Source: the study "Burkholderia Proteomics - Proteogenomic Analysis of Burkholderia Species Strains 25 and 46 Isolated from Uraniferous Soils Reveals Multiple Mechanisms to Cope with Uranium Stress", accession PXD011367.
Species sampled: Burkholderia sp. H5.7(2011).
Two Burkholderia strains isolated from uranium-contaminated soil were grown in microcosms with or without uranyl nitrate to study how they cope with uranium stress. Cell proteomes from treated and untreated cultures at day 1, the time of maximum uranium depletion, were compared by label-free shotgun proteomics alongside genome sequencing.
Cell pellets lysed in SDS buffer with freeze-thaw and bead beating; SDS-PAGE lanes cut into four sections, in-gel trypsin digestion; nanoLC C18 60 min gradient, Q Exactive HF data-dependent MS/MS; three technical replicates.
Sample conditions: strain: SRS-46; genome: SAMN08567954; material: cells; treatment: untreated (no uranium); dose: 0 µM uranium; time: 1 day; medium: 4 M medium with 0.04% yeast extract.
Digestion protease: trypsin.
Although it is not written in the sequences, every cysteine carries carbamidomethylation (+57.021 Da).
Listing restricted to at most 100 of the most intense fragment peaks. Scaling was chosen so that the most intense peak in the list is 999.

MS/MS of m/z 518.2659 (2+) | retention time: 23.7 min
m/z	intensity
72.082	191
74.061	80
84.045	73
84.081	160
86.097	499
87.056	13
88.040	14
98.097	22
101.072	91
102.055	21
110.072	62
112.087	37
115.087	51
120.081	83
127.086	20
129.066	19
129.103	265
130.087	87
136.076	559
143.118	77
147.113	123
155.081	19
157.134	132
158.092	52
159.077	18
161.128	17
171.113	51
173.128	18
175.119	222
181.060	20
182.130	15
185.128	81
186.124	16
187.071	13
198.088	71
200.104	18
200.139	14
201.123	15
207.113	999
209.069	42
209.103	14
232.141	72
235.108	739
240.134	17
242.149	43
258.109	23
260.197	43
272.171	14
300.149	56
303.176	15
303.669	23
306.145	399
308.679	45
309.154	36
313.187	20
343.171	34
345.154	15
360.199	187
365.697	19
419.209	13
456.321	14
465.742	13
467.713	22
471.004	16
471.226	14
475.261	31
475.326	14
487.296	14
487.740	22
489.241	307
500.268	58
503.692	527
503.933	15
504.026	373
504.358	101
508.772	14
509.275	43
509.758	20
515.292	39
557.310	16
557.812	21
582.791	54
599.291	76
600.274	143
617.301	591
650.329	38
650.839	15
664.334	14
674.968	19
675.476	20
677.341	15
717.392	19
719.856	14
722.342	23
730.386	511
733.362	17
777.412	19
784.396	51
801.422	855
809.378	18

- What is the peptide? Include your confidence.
  AYALQEQGR
Posterior probability: 99%
Also possible: nothing close

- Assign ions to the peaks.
  y1 = 175.12; y2 = 232.14; y3 = 360.20; y4 = 489.24; y5 = 617.30; y5^2 = 309.15; y6 = 730.39; y6^2 = 365.70; y7 = 801.42; b2 = 235.11; b3 = 306.15; y1-NH3 = 158.09; y3-NH3 = 343.17; y5-H2O = 599.29; y5-NH3 = 600.27; y5-H2O^2 = 300.15; y7-NH3 = 784.40; a2 = 207.11; AL-CO internal = 157.13; AL internal = 185.13; LQ internal = 242.15; QE internal = 258.11; ALQ internal = 313.19; immonium E-H2O = 84.05; immonium L/I = 86.10; immonium Q = 101.07; immonium E = 102.06; immonium R-NH3 = 112.09; immonium Y = 136.08

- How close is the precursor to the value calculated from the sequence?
  Theoretical m/z = 518.2645, thus error = +2.6 ppm.

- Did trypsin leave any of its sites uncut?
  There are none.

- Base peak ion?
  At m/z 207.113 the ion is a2, which denotes the first 2 residues (AY), charge 1+, minus CO.

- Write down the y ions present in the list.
  y1, y2, y3, y4, y5, y6 and y7.